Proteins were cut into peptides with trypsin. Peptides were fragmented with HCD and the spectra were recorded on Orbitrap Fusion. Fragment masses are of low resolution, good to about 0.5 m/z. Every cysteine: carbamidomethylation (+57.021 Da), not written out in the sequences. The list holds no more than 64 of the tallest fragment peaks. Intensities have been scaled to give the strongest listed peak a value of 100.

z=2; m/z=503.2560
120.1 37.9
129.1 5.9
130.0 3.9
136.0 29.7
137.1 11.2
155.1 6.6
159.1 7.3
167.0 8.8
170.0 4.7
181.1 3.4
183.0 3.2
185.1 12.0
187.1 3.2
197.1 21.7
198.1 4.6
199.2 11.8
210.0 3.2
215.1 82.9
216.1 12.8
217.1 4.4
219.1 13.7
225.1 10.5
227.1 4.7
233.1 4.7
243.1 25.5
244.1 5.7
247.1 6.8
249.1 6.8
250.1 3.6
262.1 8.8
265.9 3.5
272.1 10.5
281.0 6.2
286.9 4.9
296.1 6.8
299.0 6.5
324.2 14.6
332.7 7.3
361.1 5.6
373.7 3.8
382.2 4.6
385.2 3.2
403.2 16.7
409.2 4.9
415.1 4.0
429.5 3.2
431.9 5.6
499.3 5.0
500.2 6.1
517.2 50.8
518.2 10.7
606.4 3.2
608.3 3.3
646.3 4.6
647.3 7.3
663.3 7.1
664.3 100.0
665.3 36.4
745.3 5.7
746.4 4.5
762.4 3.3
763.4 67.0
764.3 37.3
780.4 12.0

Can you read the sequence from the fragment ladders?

The 2+ precursor at m/z 503.2560 corresponds to a neutral mass of 1004.497 Da.

y ladder from the C-terminus, baseline water + proton = 19.018:
y 185.1: +166.1 = a gap (residues unknown)
y 272.1: +87.0 = S
y 403.2: +131.1 = M
y 517.2: +114.0 = N
y 664.3: +147.1 = F
y 763.4: +99.1 = V
End of the y ladder to MH+: 242.1 = possibly E + L/I, or K/Q + N

That gives [gap 242.1]VFNMS[gap 166.1]; these steps do not settle the rest.

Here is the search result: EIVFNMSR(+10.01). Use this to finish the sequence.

- EI: calculated 242.127, observed 242.1
- R(+10.01): calculated 166.109, observed 166.1
Its calculated mass is 1004.499 Da, and the precursor gives 1004.497.

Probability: 0.99
Assignments:
185.1: y1
272.1: y2
403.2: y3
517.2: y4
664.3: y5
763.4: y6
382.2: y6²⁺
243.1: b2
167.0: y1-H2O
385.2: y3-H2O
500.2: y4-NH3
646.3: y5-H2O
647.3: y5-NH3
745.3: y6-H2O
225.1: b2-H2O
324.2: b3-H2O
215.1: a2
120.1: imm F
518.2: y4 13C
665.3: y5 13C
764.3: y6 13C